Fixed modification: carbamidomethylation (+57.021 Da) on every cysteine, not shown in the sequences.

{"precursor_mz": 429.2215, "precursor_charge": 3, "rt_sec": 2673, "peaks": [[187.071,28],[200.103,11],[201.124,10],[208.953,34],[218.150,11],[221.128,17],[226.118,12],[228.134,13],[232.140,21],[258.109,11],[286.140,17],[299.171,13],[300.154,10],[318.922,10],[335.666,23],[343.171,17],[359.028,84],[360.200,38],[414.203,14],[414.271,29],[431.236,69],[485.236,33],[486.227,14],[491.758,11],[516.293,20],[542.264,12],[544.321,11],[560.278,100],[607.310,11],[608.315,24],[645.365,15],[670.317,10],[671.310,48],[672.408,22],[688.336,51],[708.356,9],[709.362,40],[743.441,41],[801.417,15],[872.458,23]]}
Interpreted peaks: 232.140 y2+, 360.200 y3+, 431.236 y4+, 560.278 y5+, 688.336 y6+, 801.417 y7+, 872.458 y8+, 187.071 b2+, 286.140 b3+, 485.236 b5+, 343.171 y3-NH3+, 542.264 y5-H2O+, 671.310 y6-NH3+, 335.666 y6-H2O++, 491.758 y9-H2O++, 200.103 internal-QA, 228.134 internal-VQ, 258.109 internal-QE, 299.171 internal-AVQ
Call: DAVQALQEAQGR
Estimated probability: 99%
Mods: none | Precursor mass error: +0.3 ppm | Bonds covered: 9 of 11 | Source protein: C-type lectin domain family 11 member A (CLEC11A, Q9Y240) | Location: 155-166 | Neutral mass: 1284.643 Da | Stretches of unproven order: D1-A2, G11-R12

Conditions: The sample is from Homo sapiens. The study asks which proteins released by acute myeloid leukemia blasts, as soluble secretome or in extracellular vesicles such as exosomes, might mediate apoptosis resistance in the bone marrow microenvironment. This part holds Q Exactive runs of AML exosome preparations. Conditions of this sample: material: exosomes (extracellular vesicles) from AML blasts; clinical group: acute myeloid leukemia; method: LC-MS/MS, Q Exactive. Digested with trypsin. Fragmentation | HCD.